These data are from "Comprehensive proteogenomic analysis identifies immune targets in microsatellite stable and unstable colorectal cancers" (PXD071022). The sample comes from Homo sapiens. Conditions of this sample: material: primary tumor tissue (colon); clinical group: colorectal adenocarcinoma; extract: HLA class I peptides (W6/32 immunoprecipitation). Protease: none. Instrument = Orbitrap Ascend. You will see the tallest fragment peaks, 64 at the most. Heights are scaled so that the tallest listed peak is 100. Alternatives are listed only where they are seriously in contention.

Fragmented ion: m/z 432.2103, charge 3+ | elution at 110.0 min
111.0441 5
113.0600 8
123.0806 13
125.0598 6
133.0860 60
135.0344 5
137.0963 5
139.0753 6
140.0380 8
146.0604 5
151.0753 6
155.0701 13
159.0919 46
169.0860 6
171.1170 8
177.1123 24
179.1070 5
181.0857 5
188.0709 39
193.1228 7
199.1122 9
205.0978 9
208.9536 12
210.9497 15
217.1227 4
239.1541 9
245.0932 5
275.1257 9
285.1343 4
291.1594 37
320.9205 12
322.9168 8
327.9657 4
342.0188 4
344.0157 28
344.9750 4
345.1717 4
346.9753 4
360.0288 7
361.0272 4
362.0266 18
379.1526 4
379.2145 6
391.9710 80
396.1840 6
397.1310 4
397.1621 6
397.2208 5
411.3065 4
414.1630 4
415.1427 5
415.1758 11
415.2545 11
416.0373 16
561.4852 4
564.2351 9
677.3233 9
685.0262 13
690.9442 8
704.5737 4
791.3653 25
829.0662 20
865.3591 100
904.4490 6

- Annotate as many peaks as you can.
  imm W (159.0919); y1 (205.0978); b2 (275.1257); b7 2+ (396.1840); b5 (564.2351); b6 (677.3233); b7 (791.3653); b8 (904.4490)

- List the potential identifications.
  - HHASMLNIWW 0.99

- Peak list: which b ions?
  b2, b5, b6, b7 and b8.